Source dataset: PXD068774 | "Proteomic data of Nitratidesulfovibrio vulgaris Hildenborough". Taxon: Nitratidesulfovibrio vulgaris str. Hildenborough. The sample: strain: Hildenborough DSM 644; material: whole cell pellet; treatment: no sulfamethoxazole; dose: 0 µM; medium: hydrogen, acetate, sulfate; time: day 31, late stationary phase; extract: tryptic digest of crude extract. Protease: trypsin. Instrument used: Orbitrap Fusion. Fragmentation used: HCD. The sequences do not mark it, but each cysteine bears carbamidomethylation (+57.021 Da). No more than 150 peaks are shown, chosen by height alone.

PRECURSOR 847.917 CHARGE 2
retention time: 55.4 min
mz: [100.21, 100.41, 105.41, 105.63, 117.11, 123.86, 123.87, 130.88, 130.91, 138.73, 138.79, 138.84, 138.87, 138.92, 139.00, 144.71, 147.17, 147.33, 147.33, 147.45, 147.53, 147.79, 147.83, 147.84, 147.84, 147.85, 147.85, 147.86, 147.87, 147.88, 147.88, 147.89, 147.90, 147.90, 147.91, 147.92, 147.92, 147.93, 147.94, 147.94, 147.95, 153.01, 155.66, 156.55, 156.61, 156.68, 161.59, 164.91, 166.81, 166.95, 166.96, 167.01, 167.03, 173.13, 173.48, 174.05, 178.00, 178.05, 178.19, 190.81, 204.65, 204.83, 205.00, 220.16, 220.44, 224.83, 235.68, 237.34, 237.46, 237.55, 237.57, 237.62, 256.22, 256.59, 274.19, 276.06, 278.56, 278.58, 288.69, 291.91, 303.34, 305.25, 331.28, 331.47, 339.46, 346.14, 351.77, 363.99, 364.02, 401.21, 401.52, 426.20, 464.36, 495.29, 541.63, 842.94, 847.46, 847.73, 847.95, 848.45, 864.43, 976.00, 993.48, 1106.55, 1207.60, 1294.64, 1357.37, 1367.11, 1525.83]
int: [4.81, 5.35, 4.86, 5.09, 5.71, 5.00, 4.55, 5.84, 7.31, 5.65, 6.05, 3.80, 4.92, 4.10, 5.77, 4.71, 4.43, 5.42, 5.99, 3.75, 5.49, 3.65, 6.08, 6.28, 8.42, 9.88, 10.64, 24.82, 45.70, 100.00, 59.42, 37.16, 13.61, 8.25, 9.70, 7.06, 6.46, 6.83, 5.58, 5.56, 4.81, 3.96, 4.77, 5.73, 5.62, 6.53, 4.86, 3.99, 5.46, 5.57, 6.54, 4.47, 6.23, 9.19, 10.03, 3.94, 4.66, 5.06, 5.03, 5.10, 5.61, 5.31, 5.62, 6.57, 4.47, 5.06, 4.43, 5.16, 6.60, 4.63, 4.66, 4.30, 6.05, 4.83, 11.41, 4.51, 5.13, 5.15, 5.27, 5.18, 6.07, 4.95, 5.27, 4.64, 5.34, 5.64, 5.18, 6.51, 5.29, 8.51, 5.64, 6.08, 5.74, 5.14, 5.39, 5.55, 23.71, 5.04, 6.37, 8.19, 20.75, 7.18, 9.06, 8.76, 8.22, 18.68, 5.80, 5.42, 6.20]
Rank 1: LDATSTLETCTIDVR
Estimated probability: 90%
PTMs: only the fixed ones
Calculated mass: 1693.8193 Da
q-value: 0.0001
Annotation: 274.19: y(2)+, 401.21: b(4)+, 864.43: y(7)+, 993.48: y(8)+, 1106.55: y(9)+, 1207.60: y(10)+, 1294.64: y(11)+